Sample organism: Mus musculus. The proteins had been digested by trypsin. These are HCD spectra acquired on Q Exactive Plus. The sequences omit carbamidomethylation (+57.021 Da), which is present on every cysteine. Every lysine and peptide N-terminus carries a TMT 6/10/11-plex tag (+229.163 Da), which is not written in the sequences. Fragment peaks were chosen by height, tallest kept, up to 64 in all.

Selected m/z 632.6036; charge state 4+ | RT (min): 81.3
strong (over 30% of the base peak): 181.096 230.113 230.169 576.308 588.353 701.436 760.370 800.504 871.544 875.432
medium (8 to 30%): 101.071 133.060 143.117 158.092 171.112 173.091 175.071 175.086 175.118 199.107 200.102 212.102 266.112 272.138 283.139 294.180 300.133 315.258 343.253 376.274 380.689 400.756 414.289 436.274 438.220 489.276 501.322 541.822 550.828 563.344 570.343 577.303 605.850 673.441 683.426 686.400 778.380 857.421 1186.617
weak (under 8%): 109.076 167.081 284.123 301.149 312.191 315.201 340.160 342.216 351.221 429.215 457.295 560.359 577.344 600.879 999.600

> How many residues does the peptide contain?
Number of residues: 23.

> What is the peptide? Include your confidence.
IASSIVAQTAGIPTLPW[+15.9949]SGSGLR
Probability: 0.90

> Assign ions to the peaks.
175.118	y1
489.276	y5
576.308	y6
778.380	y7
875.432	y8
438.220	y8++
1186.617	y11
343.253	b1
414.289	b2
501.322	b3
588.353	b4
701.436	b5
800.504	b6
871.544	b7
999.600	b8
158.092	y1-NH3
760.370	y7-H2O
380.689	y7-H2O++
857.421	y8-H2O
429.215	y8-H2O++
570.343	b4-H2O
683.426	b5-H2O
315.258	a1
560.359	a4
673.441	a5
143.117	VA-CO internal
171.112	VA internal
173.091	TA internal
175.071	SS internal
181.096	PT-H2O internal
199.107	PT internal
200.102	AQ internal
212.102	QT-H2O internal
230.113	QT internal
272.138	PW[+15.9949]-CO internal
283.139	AQT-H2O internal
294.180	IPT-H2O internal
300.133	PW[+15.9949] internal
301.149	AQT internal
312.191	IPT internal
101.071	Imm-Q
230.169	cleaved tag

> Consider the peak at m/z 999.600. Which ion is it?
The peak at m/z 999.600 is b8: the first 8 residues (IASSIVAQ), charge 1+.

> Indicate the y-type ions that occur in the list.
y1, y5, y6, y7, y8 and y11.

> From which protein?
Acetyl-CoA carboxylase 1 (Acaca, Q5SWU9), residues 243 to 265.